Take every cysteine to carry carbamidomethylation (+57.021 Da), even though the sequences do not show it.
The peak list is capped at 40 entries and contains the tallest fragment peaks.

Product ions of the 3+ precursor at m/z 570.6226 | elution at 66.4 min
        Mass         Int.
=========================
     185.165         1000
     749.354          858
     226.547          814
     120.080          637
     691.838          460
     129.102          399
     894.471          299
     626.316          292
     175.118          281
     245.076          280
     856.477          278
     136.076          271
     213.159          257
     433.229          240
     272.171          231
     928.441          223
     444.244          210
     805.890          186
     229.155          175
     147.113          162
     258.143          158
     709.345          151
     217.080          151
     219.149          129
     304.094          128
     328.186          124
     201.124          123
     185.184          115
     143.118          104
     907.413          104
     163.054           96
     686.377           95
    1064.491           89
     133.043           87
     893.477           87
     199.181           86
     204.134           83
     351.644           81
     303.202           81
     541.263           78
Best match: VIDMGITDYEELRR - 0.99
Chemical formula: C73H120N20O25S | Calculated mass: 1708.8454 Da | Error: +0.3 ppm | Order not fixed by the main ion series: G5-I6, T7-D8, Y9-R13
Peak identities: 136.076 -> imm(Y); 175.118 -> y_1; 185.165 -> a_2; 213.159 -> b_2; 217.080 -> internal TD; 304.094 -> internal DMG; 328.186 -> b_3; 433.229 -> y_6²⁺; 541.263 -> y_8²⁺; 626.316 -> y_10²⁺; 691.838 -> y_11²⁺; 749.354 -> y_12²⁺; 805.890 -> y_13²⁺; 1064.491 -> y_8-NH3

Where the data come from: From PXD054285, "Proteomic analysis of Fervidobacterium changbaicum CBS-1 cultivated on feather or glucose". Taxonomy: Fervidobacterium changbaicum. Sample conditions: strain: CBS-1; genome: CP026721. Proteolytic enzyme: trypsin. The spectra were recorded on Orbitrap Exploris 480.